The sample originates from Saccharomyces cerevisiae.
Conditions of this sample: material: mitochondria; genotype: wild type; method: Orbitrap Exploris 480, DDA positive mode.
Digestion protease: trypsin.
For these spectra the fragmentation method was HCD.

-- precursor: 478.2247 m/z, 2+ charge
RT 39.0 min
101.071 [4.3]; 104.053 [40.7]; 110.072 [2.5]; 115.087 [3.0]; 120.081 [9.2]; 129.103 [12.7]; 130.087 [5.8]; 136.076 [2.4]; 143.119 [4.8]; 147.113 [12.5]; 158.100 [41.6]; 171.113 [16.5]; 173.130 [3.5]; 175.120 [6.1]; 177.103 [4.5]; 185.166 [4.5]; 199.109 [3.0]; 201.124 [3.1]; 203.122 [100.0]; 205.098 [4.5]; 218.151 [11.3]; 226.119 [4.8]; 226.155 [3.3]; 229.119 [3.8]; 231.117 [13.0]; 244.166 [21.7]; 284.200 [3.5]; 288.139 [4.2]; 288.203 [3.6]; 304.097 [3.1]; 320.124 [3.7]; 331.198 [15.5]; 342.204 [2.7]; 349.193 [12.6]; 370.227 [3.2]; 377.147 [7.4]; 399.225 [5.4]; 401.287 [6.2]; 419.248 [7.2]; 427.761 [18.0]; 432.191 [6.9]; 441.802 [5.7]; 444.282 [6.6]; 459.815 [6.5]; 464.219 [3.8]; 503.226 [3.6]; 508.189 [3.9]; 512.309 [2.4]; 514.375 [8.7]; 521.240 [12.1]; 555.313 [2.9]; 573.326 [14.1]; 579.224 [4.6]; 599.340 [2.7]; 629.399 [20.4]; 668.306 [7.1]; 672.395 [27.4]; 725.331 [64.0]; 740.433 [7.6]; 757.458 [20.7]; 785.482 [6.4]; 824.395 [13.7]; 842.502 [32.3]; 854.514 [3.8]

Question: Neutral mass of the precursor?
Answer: It comes to 954.435 Da, via (m/z − 1.00728) × 2.

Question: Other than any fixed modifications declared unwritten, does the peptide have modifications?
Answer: The answer is no.

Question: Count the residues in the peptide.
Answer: A total of 9 residues.

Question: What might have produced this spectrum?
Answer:
* MVGFGDMAK - high

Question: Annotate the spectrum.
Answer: 147.113 -> y1; 218.151 -> y2; 349.193 -> y3; 464.219 -> y4; 521.240 -> y5; 668.306 -> y6; 725.331 -> y7; 824.395 -> y8; 231.117 -> b2; 288.139 -> b3; 129.103 -> y1-H2O; 130.087 -> y1-NH3; 201.124 -> y2-NH3; 503.226 -> y5-H2O; 203.122 -> a2; 177.103 -> int. GF-CO; 205.098 -> int. GF; 304.097 -> int. GDM; 320.124 -> int. FGD; 377.147 -> int. GFGD; 104.053 -> immonium M; 120.081 -> immonium F

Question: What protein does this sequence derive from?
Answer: Citrate/oxoglutarate carrier protein (YHM2, Q04013), residues 291 to 299.

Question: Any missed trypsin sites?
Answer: Count: 0.